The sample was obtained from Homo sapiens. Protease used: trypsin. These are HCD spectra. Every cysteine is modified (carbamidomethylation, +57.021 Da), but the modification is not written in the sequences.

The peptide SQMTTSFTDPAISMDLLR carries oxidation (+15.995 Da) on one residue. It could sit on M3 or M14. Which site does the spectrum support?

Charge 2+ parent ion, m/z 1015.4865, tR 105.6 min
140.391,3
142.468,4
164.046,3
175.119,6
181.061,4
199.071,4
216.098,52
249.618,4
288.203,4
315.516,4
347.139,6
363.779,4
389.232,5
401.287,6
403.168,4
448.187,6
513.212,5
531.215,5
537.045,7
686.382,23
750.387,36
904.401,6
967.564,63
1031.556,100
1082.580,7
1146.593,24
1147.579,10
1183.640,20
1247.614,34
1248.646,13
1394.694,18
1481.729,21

The modification lies on M14, hence SQMTTSFTDPAISM(ox)DLLR. y6 at 750.387, y9 at 1031.556 and y11 at 1247.614 will fit M14 but will not fit M3.

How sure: 0.99
Assigned peaks: 175.12 -> y1 +R | 288.20 -> y2 +L | 401.29 -> y3 +L | 750.39 -> y6 +SM(ox)D | 1031.56 -> y9 +PAI | 1146.59 -> y10 +D | 1247.61 -> y11 +T | 1394.69 -> y12 +F | 1481.73 -> y13 +S | 216.10 -> b2 +SQ | 347.14 -> b3 +M | 448.19 -> b4 +T | 686.38 -> y6-CH4SO | 967.56 -> y9-CH4SO | 1082.58 -> y10-CH4SO | 1183.64 -> y11-CH4SO | 199.07 -> b2-NH3 | 531.22 -> b5-H2O